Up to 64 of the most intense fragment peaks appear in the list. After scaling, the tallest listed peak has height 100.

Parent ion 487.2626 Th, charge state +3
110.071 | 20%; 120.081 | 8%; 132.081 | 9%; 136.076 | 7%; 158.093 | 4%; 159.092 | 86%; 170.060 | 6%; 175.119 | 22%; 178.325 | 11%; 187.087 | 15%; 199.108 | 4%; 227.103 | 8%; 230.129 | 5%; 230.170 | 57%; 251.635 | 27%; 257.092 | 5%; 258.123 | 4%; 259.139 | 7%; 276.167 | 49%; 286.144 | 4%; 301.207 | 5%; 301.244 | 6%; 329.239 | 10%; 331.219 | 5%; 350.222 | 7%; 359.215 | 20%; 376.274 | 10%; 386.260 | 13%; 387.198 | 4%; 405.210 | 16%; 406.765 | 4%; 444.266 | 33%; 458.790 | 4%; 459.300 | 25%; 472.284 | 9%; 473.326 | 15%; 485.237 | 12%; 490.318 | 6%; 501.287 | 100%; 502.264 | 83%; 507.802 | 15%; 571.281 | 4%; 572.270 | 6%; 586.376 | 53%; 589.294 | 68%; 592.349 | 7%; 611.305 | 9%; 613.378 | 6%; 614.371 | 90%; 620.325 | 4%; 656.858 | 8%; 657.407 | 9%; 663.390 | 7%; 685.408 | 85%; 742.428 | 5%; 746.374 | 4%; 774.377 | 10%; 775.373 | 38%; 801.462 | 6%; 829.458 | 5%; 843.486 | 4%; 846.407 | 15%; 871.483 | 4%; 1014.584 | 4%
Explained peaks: 175.119: y1, 276.167: y2, 405.210: y3, 502.264: y4, 251.635: y4^2, 589.294: y5, 775.373: y6, 846.407: y7, 329.239: b1, 444.266: b2, 501.287: b3, 614.371: b4, 685.408: b5, 871.483: b6, 158.093: y1-NH3, 259.139: y2-NH3, 387.198: y3-H2O, 485.237: y4-NH3, 571.281: y5-H2O, 572.270: y5-NH3, 286.144: y5-H2O^2, 301.244: a1, 586.376: a4, 199.108: int PE-CO, 227.103: int PE, 230.129: int AW-CO, 258.123: int AW, 159.092: immonium W, 230.170: cleaved tag
Putative peptide: (+229.16)-VDGIAWSPETR
Certainty: 99%
Other possibilities: nothing close
PTMs: a TMT 6/10/11-plex tag on the N-terminus; Calculated monoisotopic mass: 1458.7670 Da; Precursor mass error: -0.7 ppm; Bonds covered: 10 of 10; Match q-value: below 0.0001; Taxon: Homo sapiens; Precursor neutral mass: 1458.766 Da; Order not fixed by the main ion series: none

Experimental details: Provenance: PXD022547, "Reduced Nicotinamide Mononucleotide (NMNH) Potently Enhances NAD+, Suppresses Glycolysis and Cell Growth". This sample is of Homo sapiens origin. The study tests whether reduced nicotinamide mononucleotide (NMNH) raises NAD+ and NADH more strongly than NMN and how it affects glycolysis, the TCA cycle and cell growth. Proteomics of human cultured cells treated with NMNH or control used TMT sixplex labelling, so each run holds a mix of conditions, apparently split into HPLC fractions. The sample: material: cultured cells. The protein sample was treated with trypsin for digestion. MS2 spectra: HCD, acquired on Orbitrap Fusion Lumos.